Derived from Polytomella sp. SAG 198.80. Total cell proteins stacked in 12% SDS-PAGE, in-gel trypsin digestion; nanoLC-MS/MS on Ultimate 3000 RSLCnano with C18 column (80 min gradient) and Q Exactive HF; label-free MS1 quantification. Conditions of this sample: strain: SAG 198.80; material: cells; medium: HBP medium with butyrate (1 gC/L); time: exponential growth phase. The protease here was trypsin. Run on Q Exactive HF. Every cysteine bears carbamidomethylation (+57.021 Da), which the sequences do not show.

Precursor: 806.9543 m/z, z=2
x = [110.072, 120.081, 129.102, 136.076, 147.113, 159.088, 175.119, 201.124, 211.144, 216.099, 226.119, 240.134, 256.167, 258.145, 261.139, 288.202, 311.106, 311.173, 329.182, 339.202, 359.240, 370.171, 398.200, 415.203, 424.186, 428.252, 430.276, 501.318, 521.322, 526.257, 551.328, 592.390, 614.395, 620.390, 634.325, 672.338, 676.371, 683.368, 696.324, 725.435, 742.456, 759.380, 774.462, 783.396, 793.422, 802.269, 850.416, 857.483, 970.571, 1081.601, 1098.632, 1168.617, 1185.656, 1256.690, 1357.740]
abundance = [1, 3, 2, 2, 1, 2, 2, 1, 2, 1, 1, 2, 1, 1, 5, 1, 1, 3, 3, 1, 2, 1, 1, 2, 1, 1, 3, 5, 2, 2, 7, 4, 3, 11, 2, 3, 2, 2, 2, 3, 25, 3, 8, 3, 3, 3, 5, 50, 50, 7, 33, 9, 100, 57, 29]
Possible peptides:
  VGVTASQIDQLAAALR (0.99)
Elemental formula: C69H121N21O23 | Calculated mass: 1611.8944 Da | Precursor error: -0.2 ppm | Intensity explained: 82% | Bond coverage: 13 of 15 | Protein match: serine C-palmitoyltransferase (PPAR00522_LOCUS22142, A0A7S0VX77) | Residues: 600-615 | Measured neutral mass: 1611.894 Da
Matched peaks: 129.102 is a2; 175.119 is y1; 201.124 is int. VT; 216.099 is int. SQ; 240.134 is int. GVT-H2O; 256.167 is b3; 258.145 is int. GVT; 288.202 is y2; 311.173 is int. SQI-H2O; 329.182 is int. SQI; 339.202 is b4-H2O; 359.240 is y3; 428.252 is b5; 430.276 is y4; 501.318 is y5; 614.395 is y6; 725.435 is y7-NH3; 742.456 is y7; 857.483 is y8; 970.571 is y9; 1081.601 is y10-NH3; 1098.632 is y10; 1168.617 is y11-NH3; 1185.656 is y11; 1256.690 is y12; 1357.740 is y13